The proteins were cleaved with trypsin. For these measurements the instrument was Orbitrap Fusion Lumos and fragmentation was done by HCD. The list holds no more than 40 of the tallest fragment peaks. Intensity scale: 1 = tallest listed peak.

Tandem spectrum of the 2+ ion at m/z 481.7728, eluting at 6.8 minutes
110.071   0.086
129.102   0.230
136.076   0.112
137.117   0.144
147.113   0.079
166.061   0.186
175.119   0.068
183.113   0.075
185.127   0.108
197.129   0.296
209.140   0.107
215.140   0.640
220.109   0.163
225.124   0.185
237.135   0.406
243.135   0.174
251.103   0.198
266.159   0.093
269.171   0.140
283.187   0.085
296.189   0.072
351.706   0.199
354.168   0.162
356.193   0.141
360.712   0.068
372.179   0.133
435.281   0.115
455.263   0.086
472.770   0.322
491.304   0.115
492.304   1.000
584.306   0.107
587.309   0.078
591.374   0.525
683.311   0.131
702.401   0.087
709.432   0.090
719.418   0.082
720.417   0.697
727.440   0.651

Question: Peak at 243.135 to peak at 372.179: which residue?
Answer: The gap comes to 129.044. The residue that fits is glutamate (E), residue mass 129.043.

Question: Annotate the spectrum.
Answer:
435.281 → y(4)
492.304 → y(5)
591.374 → y(6)
296.189 → y(6)(2+)
720.417 → y(7)
360.712 → y(7)(2+)
243.135 → b(2)
372.179 → b(3)
137.117 → y(1)-H2O
702.401 → y(7)-H2O
351.706 → y(7)-H2O(2+)
225.124 → b(2)-H2O
354.168 → b(3)-H2O
215.140 → a(2)
472.770 → parent-H2O(2+)

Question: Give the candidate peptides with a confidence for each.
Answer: EIEVGGGR(+10.01)K(+8.01) [very strong]

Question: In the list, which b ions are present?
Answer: b2 and b3.

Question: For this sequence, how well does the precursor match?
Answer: Theoretical m/z = 481.7729, thus error = -0.1 ppm.